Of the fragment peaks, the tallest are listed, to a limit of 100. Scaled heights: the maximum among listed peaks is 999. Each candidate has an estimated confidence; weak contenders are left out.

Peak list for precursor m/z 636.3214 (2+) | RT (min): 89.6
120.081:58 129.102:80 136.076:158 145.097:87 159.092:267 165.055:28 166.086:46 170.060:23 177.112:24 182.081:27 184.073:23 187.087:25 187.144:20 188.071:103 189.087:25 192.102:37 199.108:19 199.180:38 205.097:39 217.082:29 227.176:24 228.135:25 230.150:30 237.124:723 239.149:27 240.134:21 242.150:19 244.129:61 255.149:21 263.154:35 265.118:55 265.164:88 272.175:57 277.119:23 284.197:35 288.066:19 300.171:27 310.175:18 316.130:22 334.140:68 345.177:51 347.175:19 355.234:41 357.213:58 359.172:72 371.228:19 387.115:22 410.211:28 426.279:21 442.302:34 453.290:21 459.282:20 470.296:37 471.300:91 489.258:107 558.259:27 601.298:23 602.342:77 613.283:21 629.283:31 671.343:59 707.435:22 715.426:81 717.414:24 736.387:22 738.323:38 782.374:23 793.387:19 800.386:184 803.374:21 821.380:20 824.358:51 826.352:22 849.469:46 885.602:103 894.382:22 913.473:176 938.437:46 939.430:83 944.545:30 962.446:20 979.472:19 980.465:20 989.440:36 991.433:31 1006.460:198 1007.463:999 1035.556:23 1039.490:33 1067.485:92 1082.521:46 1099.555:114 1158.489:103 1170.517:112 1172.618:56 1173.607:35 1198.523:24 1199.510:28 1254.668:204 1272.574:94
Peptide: TAWLEIM[Oxidation]TKY, firm
Modifications: oxidation on M7; Chemical formula: C59H90N12O17S; Precursor mass error: +1.2 ppm; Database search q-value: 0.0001; Source protein: Tyrosine-protein kinase BAZ1B (BAZ1B, Q9UIG0); Position in protein: 105-114; Observed mass: 1270.628 Da
Assigned peaks:
  182.081 y1
  310.175 y2
  558.259 y4
  671.343 y5
  800.386 y6
  913.473 y7
  1099.555 y8
  359.172 b3
  601.298 b5
  736.387 y6-CH4SO
  782.374 y6-H2O
  849.469 y7-CH4SO
  1035.556 y8-CH4SO
  1082.521 y8-NH3
  145.097 a2
  136.076 imm(Y)
  159.092 imm(W)

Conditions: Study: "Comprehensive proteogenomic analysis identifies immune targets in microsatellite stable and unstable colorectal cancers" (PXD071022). Organism: Homo sapiens. Sample details: material: primary tumor tissue (sigmoid colon); clinical group: colon adenocarcinoma; extract: HLA class I peptides (W6/32 immunoprecipitation). No protease was used to prepare these peptides. Instrument used: Orbitrap Ascend.